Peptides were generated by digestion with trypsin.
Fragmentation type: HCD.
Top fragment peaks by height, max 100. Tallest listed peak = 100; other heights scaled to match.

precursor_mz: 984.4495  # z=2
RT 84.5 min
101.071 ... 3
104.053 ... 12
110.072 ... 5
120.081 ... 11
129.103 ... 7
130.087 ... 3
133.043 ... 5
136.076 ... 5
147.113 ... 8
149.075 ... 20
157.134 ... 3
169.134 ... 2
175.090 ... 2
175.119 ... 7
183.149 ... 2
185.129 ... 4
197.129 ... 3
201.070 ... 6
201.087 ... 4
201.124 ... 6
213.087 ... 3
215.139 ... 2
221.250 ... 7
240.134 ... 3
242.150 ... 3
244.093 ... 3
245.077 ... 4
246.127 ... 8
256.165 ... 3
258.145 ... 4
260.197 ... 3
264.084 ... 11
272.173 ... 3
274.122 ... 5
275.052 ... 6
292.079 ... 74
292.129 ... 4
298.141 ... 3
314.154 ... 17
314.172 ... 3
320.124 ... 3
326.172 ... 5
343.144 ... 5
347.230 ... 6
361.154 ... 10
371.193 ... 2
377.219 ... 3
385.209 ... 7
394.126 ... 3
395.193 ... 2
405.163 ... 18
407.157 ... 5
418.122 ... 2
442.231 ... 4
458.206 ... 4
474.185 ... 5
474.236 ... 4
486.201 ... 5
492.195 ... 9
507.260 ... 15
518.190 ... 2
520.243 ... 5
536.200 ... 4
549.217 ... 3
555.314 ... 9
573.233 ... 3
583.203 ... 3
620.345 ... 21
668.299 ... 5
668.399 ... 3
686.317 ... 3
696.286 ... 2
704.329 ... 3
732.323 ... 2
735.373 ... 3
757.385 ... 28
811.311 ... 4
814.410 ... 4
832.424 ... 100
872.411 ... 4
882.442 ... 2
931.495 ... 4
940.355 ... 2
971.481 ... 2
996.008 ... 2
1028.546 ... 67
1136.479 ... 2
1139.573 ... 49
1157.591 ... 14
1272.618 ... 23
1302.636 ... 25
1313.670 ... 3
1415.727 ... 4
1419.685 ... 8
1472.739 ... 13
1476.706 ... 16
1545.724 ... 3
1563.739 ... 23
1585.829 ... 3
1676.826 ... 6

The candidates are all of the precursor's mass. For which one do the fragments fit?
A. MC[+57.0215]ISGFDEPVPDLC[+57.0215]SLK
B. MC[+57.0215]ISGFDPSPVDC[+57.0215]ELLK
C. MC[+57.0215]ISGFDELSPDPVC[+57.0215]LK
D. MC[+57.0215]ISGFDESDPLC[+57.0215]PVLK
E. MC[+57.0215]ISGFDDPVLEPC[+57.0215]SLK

A

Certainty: near certain, 99%
Peak identities: 147.113 -> y1; 260.197 -> y2; 347.230 -> y3; 507.260 -> y4; 620.345 -> y5; 735.373 -> y6; 832.424 -> y7; 931.495 -> y8; 1028.546 -> y9; 1157.591 -> y10; 1272.618 -> y11; 1419.685 -> y12; 1476.706 -> y13; 1563.739 -> y14; 1676.826 -> y15; 292.079 -> b2; 405.163 -> b3; 492.195 -> b4; 549.217 -> b5; 696.286 -> b6; 811.311 -> b7; 940.355 -> b8; 1136.479 -> b10; 129.103 -> y1-H2O; 130.087 -> y1-NH3; 814.410 -> y7-H2O; 1139.573 -> y10-H2O; 1545.724 -> y14-H2O; 474.185 -> b4-H2O; 264.084 -> a2; 169.134 -> int PV-CO; 197.129 -> int PV; 201.124 -> int IS; 213.087 -> int PD; 240.134 -> int ISG-H2O; 245.077 -> int DE; 246.127 -> int C[+57.0215]I-CO; 258.145 -> int ISG; 274.122 -> int C[+57.0215]I; 292.129 -> int SGF; 320.124 -> int GFD; 326.172 -> int EPV; 343.144 -> int C[+57.0215]IS-H2O; 361.154 -> int C[+57.0215]IS; 407.157 -> int SGFD; 474.236 -> int LC[+57.0215]SL; 486.201 -> int PDLC[+57.0215]; 573.233 -> int PDLC[+57.0215]S; 686.317 -> int PDLC[+57.0215]SL; 104.053 -> Imm-M; 120.081 -> Imm-F; 133.043 -> Imm-C(cam)